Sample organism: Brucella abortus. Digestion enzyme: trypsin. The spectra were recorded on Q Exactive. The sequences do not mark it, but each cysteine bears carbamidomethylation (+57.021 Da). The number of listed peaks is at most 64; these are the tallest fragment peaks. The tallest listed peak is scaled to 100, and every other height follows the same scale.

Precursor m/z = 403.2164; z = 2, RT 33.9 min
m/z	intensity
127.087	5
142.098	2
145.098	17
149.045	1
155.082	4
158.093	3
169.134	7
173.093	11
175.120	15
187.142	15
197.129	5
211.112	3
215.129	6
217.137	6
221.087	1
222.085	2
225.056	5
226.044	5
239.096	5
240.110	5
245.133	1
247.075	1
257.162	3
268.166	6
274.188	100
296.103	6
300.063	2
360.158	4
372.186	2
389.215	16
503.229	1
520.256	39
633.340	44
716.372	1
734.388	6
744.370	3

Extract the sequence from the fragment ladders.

The neutral mass is 804.418 Da for the 2+ precursor at m/z 403.2164.

In the y series, reading runs from the C-terminus and begins at water plus a proton (19.018):
y1 175.120: +156.102 = R
y2 274.188: +99.068 = V
y3 389.215: +115.027 = D
y4 520.256: +131.041 = M
y5 633.340: +113.084 = L/I
y6 734.388: +101.048 = T
From: last y ion; to: whole peptide (MH+); difference: 71.04 = A

The peptide in the match is ATLMDVR, at 804.416 Da by calculation. These steps cannot tell L from I.

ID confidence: 0.99
Assignments:
274.188	y2
633.340	y5
520.256	y4
145.098	a2
389.215	y3
175.120	y1
173.093	b2
268.166	b3-H2O
217.137	internal-LM-CO
734.388	y6
155.082	b2-H2O
360.158	internal-LMD
257.162	y2-NH3
158.093	y1-NH3
372.186	y3-NH3
245.133	internal-LM
503.229	y4-NH3
247.075	internal-MD
716.372	y6-H2O